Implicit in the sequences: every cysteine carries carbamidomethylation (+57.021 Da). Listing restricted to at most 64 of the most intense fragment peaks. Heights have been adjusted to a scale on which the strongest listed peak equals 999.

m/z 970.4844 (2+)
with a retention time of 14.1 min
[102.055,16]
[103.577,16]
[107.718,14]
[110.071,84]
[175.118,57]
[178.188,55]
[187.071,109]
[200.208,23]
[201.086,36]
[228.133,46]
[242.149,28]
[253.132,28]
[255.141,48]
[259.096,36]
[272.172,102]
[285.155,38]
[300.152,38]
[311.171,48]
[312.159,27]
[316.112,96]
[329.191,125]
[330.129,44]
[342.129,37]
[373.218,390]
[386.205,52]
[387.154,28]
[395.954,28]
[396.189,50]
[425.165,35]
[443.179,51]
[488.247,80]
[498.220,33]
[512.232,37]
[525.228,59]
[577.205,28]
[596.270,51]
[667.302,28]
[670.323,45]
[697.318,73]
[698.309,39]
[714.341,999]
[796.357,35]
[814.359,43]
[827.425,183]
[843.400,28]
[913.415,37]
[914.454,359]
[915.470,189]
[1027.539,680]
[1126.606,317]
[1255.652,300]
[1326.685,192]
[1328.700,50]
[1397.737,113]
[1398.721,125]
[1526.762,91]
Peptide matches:
1) GGLGEEAAEVLSIPEDTPR (prob. 0.99)
PTMs: none
Calculated monoisotopic mass: 1938.9535 Da
Error: +0.4 ppm
Matched intensity: 79%
Cleavages seen: 15 of 18
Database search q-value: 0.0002
Observed mass: 1938.954 Da
Peak labels: [(102.055, "imm(E)"), (175.118, "y1"), (187.071, "internal GE"), (201.086, "internal EA"), (228.133, "b3"), (255.141, "y2-NH3"), (272.172, "y2"), (285.155, "b4"), (300.152, "internal LGE"), (316.112, "internal GEE"), (330.129, "internal EEA"), (342.129, "internal PED"), (373.218, "y3"), (396.189, "b5-H2O"), (443.179, "internal PEDT"), (488.247, "y4"), (525.228, "b6-H2O"), (596.270, "b7-H2O"), (667.302, "b8-H2O"), (697.318, "y6-NH3"), (714.341, "y6"), (814.359, "b9"), (827.425, "y7"), (913.415, "b10"), (914.454, "y8"), (1027.539, "y9"), (1126.606, "y10"), (1255.652, "y11"), (1326.685, "y12"), (1397.737, "y13"), (1526.762, "y14")]

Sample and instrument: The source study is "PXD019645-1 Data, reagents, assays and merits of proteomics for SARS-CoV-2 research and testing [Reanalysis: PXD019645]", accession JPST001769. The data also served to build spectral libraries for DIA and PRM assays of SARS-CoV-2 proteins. The protein sample was treated with trypsin for digestion. Analysis was carried out on Orbitrap Fusion Lumos.